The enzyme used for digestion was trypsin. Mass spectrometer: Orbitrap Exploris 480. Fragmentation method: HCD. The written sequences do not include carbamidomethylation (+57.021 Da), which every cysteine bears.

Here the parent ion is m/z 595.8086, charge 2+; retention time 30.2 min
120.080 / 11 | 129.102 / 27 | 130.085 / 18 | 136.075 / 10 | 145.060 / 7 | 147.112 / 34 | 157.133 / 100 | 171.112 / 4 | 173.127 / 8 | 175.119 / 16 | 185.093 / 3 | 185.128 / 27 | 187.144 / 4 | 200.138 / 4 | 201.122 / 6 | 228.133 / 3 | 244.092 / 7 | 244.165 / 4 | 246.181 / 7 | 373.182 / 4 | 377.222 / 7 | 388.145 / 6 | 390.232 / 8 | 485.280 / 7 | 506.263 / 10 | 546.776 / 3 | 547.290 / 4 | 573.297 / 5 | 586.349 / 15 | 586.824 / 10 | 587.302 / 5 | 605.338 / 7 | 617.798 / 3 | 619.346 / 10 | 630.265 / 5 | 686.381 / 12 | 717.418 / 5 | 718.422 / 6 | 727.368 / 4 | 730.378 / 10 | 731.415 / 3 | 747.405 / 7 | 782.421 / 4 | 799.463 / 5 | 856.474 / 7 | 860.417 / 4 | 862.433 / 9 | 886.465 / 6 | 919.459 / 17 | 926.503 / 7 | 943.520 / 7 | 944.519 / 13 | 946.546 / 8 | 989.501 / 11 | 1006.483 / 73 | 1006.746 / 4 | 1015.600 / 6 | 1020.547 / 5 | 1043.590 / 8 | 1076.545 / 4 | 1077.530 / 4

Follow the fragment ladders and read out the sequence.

The neutral mass is 1189.603 Da for the 2+ precursor at m/z 595.8086.

The y series goes from the C-terminus, and its starting value is water plus a proton (19.018):
y1 147.112: +128.094 = K
y2 246.181: +99.069 = V
y3 377.222: +131.041 = M
y4 506.263: +129.041 = E
y5 619.346: +113.083 = L/I
y6 747.405: +128.059 = Q
y7 862.433: +115.028 = D
y8 919.459: +57.026 = G
y9 1006.483: +87.024 = S
The whole peptide (MH+) lies 184.13 above the last y ion, matching a gap that fits A + L/I (order open)

These singly charged ions give only part of the sequence: [184.13]SGDQLEMVK. Each L may be isoleucine.

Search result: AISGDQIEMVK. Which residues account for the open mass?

- AI: calculated 184.121, observed 184.13
The peptide's calculated mass is 1189.601 Da.

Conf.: almost certain
Peak labels:
- y(1)+, 147.112
- y(2)+, 246.181
- y(3)+, 377.222
- y(4)+, 506.263
- y(5)+, 619.346
- y(6)+, 747.405
- y(7)+, 862.433
- y(8)+, 919.459
- y(9)+, 1006.483
- b(2)+, 185.128
- y(1)-H2O+, 129.102
- y(1)-NH3+, 130.085
- y(6)-NH3+, 730.378
- a(2)+, 157.133
- a(3)+, 244.165
- internal-SG, 145.060
- internal-IS-CO, 173.127
- internal-IS, 201.122
- internal-DQ, 244.092
- internal-SGDQ, 388.145